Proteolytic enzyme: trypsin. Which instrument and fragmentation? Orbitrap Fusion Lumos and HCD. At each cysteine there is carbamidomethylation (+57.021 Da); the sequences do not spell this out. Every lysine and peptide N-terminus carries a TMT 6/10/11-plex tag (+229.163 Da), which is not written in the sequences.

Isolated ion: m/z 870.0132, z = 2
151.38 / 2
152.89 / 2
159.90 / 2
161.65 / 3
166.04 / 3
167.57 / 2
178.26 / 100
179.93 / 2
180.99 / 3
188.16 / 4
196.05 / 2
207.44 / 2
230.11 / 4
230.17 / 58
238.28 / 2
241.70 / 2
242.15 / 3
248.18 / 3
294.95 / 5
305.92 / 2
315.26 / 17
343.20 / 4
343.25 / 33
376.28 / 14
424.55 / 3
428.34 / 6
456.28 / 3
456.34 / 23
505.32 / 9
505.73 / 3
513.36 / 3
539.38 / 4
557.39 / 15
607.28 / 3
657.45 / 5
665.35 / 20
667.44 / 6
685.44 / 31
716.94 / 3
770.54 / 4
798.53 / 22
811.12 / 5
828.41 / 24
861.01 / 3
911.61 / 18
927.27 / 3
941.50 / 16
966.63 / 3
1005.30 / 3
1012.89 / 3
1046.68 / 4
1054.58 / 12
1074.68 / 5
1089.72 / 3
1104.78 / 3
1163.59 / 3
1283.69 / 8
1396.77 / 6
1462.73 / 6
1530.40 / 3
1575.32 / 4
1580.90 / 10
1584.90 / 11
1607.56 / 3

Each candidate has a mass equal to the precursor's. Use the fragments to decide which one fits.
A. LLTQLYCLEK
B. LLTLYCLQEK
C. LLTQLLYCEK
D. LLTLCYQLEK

The answer is C.

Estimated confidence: high, 99%
Marked peaks:
  230.11 internal-TQ
  230.17 tag ion
  242.15 internal-QL
  315.26 a1
  343.20 internal-LTQ
  343.25 b1
  376.28 y1
  428.34 a2
  456.28 internal-LTQL
  456.34 b2
  505.32 y2
  539.38 b3-18
  557.39 b3
  657.45 a4
  665.35 y3
  667.44 b4-18
  685.44 b4
  770.54 a5
  798.53 b5
  828.41 y4
  861.01 parent-18(2+)
  911.61 b6
  941.50 y5
  1046.68 a7
  1054.58 y6
  1074.68 b7
  1283.69 y8
  1396.77 y9